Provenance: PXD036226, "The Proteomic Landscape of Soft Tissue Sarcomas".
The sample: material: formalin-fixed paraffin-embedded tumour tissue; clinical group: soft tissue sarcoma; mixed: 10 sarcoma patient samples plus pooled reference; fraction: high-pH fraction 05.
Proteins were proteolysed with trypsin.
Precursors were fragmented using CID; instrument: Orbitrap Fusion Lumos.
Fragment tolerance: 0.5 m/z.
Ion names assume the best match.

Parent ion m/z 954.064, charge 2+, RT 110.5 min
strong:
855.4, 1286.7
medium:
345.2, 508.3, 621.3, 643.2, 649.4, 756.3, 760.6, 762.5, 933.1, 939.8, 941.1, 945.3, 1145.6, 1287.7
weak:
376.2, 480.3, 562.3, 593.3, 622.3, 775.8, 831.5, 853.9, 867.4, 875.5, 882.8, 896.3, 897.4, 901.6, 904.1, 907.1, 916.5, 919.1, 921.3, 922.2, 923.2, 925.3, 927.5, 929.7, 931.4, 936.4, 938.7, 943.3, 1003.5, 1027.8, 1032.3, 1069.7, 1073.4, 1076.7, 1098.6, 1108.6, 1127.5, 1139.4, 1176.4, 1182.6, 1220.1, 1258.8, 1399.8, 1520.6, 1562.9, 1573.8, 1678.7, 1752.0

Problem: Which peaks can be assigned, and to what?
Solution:
376.2  y1
562.3  y2
649.4  y3
762.5  y4
875.5  y5
1076.7  y7
1286.7  y9
1399.8  y10
1562.9  y11
345.2  b1
508.3  b2
621.3  b3
831.5  b5
1145.6  b8
1258.8  b9
927.5  b6-18
1127.5  b8-18
480.3  a2
593.3  a3
945.3  p-18^2+
622.3  b3 iso1
1287.7  y9 iso1

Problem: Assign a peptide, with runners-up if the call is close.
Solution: [+229.1629]-DYIPLNSILSWK[+229.1629] [firm]

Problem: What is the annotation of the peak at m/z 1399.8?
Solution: The peak at m/z 1399.8 is the ion y10, which here means the last 10 residues (IPLNSILSWK), charge 1+.